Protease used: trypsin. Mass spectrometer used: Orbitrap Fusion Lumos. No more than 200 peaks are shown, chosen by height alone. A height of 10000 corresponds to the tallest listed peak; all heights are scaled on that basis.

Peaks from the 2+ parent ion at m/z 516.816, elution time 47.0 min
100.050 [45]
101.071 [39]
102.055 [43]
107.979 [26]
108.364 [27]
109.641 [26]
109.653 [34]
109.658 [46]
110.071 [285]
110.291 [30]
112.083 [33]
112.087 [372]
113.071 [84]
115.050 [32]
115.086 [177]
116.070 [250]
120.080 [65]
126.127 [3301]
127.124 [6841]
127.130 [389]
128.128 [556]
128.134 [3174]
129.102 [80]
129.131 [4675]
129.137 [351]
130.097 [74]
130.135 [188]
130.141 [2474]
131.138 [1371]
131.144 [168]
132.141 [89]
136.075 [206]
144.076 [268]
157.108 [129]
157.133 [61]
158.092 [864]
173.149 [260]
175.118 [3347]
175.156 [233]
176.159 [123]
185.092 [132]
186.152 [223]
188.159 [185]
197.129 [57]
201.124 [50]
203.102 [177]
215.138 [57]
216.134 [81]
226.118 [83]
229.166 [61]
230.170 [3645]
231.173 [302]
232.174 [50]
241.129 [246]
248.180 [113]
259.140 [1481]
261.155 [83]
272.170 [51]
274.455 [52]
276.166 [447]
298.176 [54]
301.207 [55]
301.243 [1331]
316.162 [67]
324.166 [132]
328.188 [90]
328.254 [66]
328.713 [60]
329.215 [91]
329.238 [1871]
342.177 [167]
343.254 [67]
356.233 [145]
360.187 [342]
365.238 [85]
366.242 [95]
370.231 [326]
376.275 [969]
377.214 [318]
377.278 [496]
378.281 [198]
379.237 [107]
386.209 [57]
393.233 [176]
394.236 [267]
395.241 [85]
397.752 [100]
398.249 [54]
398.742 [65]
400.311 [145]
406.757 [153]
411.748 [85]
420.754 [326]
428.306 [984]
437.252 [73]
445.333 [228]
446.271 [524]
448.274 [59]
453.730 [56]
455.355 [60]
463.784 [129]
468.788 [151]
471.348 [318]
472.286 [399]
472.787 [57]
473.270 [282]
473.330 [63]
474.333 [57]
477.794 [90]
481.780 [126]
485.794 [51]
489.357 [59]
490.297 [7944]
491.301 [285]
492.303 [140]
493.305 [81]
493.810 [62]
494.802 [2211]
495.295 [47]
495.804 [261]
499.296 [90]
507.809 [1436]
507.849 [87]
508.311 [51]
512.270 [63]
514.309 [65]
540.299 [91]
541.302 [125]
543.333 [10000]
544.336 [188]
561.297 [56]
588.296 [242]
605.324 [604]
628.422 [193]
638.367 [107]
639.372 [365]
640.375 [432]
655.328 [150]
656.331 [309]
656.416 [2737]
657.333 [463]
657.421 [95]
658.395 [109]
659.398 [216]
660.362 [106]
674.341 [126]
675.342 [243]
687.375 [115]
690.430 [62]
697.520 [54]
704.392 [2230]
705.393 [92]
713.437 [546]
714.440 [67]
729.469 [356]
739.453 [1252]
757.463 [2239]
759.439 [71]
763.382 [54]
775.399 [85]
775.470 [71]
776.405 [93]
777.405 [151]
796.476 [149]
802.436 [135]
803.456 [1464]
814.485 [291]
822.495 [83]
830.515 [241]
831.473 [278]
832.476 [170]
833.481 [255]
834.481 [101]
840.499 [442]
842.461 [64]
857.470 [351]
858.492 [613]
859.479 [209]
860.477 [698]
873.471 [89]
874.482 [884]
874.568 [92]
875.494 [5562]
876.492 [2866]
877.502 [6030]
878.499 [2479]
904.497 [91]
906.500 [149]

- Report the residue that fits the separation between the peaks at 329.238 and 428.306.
  Gap 99.068: valine (V), residue mass 99.068.

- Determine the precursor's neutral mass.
  A neutral mass of 1031.617 Da follows from (m/z − 1.00728) × 2.

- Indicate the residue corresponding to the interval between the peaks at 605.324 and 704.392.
  The peaks are 99.068 apart, matching valine (V) with residue mass 99.068.

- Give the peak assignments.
  m/z 175.12: y1 +R
m/z 276.17: y2 +T
m/z 377.21: y3 +T
m/z 490.30: y4 +L
m/z 605.32: y5 +D
m/z 704.39: y6 +V
m/z 329.24: b1 +[+229.1629]-V
m/z 428.31: b2 +V
m/z 543.33: b3 +D
m/z 656.42: b4 +L
m/z 757.46: b5 +T
m/z 157.11: y1-H2O
m/z 158.09: y1-NH3
m/z 259.14: y2-NH3
m/z 360.19: y3-NH3
m/z 472.29: y4-H2O
m/z 473.27: y4-NH3
m/z 588.30: y5-NH3
m/z 739.45: b5-H2O
m/z 840.50: b6-H2O
m/z 301.24: a1
m/z 400.31: a2
m/z 628.42: a4
m/z 729.47: a5
m/z 507.81: prec-H2O²⁺
m/z 185.09: int. TT-H2O
m/z 197.13: int. LT-H2O
m/z 203.10: int. TT
m/z 215.14: int. LT
m/z 328.19: int. VDL
m/z 112.09: imm(R-NH3)
m/z 230.17: tag ion
m/z 126.13: tag reporter
m/z 127.12: tag reporter
m/z 127.13: tag reporter
m/z 128.13: tag reporter
m/z 128.13: tag reporter
m/z 129.13: tag reporter
m/z 129.14: tag reporter
m/z 130.14: tag reporter
m/z 130.14: tag reporter
m/z 131.14: tag reporter
m/z 131.14: tag reporter
m/z 132.14: tag reporter 13C
m/z 231.17: tag ion 13C
m/z 232.17: tag ion 13C2
m/z 491.30: y4 13C
m/z 492.30: y4 13C2
m/z 493.31: y4 13C3
m/z 508.31: prec-H2O²⁺ 13C
m/z 544.34: b3 13C
m/z 657.42: b4 13C
m/z 705.39: y6 13C

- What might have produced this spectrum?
  [+229.1629]-VVDLTTR
Est. probability: 99%